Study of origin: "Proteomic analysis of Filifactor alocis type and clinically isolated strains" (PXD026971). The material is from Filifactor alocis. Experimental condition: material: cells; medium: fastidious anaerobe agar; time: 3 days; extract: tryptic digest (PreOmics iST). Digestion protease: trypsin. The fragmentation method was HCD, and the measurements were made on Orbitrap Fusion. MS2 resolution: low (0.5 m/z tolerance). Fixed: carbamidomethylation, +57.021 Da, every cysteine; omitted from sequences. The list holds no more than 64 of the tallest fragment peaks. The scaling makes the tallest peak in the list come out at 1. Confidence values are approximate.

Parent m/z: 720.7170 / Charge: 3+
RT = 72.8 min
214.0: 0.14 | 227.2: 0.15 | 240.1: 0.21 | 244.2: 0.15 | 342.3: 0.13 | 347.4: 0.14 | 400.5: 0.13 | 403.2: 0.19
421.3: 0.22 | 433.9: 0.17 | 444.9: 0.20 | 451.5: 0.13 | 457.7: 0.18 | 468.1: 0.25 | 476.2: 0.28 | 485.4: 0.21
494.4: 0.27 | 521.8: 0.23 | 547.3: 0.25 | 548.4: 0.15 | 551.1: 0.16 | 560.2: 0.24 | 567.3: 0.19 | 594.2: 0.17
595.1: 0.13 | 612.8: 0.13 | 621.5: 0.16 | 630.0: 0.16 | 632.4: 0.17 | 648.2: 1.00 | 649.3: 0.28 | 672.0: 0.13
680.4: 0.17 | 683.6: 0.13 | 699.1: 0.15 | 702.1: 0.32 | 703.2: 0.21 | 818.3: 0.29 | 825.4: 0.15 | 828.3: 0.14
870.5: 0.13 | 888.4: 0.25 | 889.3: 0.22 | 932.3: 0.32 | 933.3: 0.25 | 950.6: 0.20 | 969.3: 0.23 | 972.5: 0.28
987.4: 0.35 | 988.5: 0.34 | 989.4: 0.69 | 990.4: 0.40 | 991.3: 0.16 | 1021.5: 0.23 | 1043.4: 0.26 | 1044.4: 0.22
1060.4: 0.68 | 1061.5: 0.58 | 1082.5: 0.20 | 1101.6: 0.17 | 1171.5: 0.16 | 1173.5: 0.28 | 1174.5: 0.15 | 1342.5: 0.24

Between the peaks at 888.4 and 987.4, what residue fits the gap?
It works out to 99.0, which fits valine (V) (residue mass 99.1).

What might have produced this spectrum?
EKYPELQVIAGNVATAEATR 99%

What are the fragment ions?
240.1 = b2-H2O | 444.9 = b7++ | 476.2 = y4 | 494.4 = b8++ | 521.8 = y11-H2O++ | 547.3 = y5 | 648.2 = y6 | 649.3 = y6 iso1 | 672.0 = b12++ | 818.3 = y8 | 870.5 = y17++ | 888.4 = b7 | 932.3 = y9 | 987.4 = b8 | 989.4 = y10 | 990.4 = y10 iso1 | 1060.4 = y11 | 1082.5 = b9-H2O | 1171.5 = b10 | 1173.5 = y12 | 1174.5 = y12 iso1 | 1342.5 = b12

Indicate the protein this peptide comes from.
Inosine-5'-monophosphate dehydrogenase (guaB, D6GQT6), residues 265 to 284.